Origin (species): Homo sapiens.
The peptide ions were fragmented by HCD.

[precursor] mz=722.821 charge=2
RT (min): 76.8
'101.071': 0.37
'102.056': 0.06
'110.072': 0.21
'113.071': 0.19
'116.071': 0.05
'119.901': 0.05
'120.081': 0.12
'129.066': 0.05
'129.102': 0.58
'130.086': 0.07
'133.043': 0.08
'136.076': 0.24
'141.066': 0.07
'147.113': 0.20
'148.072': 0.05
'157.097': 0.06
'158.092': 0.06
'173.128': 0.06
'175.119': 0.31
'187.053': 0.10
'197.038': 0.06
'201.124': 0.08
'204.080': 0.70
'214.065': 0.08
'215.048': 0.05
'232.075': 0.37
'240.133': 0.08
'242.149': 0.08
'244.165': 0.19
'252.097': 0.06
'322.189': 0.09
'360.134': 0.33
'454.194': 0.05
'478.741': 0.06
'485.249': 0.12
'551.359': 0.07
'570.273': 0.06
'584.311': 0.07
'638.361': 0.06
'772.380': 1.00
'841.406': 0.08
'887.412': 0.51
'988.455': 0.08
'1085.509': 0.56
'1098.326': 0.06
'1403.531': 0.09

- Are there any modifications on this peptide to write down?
  Yes. Modification(s): carbamidomethylation on C1 and deamidation on N6.

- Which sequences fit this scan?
  C[Carbamidomethyl]AQPTN[Deamidated]GMVYFR
Reliability: 0.99

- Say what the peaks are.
  101.071 is imm Q | 120.081 is imm F | 133.043 is a1 | 136.076 is imm Y | 158.092 is y1-17 | 175.119 is y1 | 204.080 is a2 | 214.065 is b2-18 | 232.075 is b2 | 322.189 is y2 | 360.134 is b3 | 485.249 is y3 | 772.380 is y6 | 887.412 is y7 | 988.455 is y8 | 1085.509 is y9

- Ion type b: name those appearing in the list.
  b2 and b3.

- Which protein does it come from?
  Presequence protease, mitochondrial (PITRM1, Q5JRX3), residues 588 to 599.

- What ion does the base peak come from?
  Assignment for m/z 772.380: y6, i.e. the last 6 residues (GMVYFR), charge 1+.